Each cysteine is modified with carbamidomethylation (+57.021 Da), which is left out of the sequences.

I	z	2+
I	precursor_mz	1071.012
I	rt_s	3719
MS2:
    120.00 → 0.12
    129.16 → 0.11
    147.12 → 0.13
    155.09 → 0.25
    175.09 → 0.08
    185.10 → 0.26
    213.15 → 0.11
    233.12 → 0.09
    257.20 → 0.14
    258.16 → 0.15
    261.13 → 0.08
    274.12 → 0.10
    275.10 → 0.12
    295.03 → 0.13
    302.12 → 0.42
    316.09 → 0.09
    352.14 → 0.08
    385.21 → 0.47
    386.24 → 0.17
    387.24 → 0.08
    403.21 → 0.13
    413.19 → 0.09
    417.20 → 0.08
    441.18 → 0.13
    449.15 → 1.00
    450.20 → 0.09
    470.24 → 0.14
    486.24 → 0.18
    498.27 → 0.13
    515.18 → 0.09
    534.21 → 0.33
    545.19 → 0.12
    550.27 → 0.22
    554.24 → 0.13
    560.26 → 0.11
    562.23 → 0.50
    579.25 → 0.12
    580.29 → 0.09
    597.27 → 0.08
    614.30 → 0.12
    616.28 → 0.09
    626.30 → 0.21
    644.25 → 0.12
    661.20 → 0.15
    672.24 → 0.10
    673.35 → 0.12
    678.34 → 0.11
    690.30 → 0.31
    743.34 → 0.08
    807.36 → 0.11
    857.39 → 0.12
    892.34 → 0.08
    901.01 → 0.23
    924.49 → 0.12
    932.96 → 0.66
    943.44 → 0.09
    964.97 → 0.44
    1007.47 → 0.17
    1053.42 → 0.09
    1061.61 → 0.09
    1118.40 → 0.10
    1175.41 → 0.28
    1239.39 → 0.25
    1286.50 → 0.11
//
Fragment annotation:
y1 147.12
y2 275.10
y3 403.21
y4 550.27
y5 678.34
y6 807.36
y11 1239.39
y17(2+) 964.97
b2 213.15
b6 661.20
y2-18 257.20
y2-17 258.16
y3-18 385.21
a2 185.10
a5 486.24
imm F 120.00
y3-18 isotope 386.24
Candidates:
1) VIPGFM(ox)IQGGGFNEQM(ox)QQK (very strong)
Elemental formula: C93H145N25O29S2
Matched intensity: 29%
Bond coverage: 9 of 18
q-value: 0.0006
Observed mass: 2140.009 Da
Order taken from the database: V1-I2, P3-M6, I7-Q8, G9-N13

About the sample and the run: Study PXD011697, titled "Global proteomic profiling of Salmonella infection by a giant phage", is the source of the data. This one is from Salmonella phage SPN3US. Sample details: material: cells; medium: M9CA medium with glucose. Digest: trypsin. Instrument of acquisition: Orbitrap Fusion Lumos. Low-resolution MS/MS; allow 0.5 m/z on fragment masses.